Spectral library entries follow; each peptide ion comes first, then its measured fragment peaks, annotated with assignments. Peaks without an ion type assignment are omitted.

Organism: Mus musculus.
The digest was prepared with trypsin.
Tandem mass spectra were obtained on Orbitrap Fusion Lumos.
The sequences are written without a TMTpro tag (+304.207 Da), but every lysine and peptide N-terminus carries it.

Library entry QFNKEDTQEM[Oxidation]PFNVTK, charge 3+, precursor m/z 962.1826
1875.947 33 b10
1811.935 31 b10-64
1728.899 72 b9
1700.907 16 a9
1599.856 37 b8
1370.751 73 b6
1092.634 25 y7-64
1009.598 74 y6
765.477 41 y4
736.404 20 b7^2
651.435 47 y3
628.366 16 b5^2
580.342 14 b2
552.365 100 y2
451.318 96 y1
433.272 39 b1
359.171 20 PFN internal
305.214 43 tag ion
Posterior probability: 99%

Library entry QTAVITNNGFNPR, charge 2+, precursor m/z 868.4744
1464.773 10 b11
1303.673 100 y12
1286.644 8 y12-17
1202.625 52 y11
1131.590 41 y10
1032.521 55 y9
919.438 43 y8
918.556 14 b6
818.389 16 y7
817.508 51 b5
801.361 19 y7-17
704.425 98 b4
704.348 18 y6
687.320 19 y6-17
676.431 18 a4
605.357 76 b3
590.304 24 y5
587.345 10 b3-18
577.362 12 a3
534.319 39 b2
533.280 9 y4
506.325 9 a2
433.272 88 b1
405.277 33 a1
386.214 12 y3
369.187 49 y3-17
305.214 55 tag ion
272.171 56 y2
255.144 70 y2-17
175.118 23 y1
158.092 8 y1-17
120.080 8 Imm-F
Posterior probability: 99%

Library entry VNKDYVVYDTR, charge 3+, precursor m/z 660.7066
1704.942 9 b9
1426.853 5 b7
1327.786 8 b6
1299.792 2 a6
1228.717 8 b5
1065.654 9 b4
1030.481 2 y8
915.456 12 y7
752.393 2 y6
653.324 3 y5
554.256 2 y4
518.324 2 b2
475.817 1 b3^2
404.282 7 b1
391.193 2 y3
376.287 3 a1
374.166 1 y3-17
305.214 5 tag ion
276.166 100 y2
259.140 5 y2-17
258.156 1 y2-18
175.118 9 y1
158.092 3 y1-17
136.076 2 Imm-Y
Posterior probability: 99%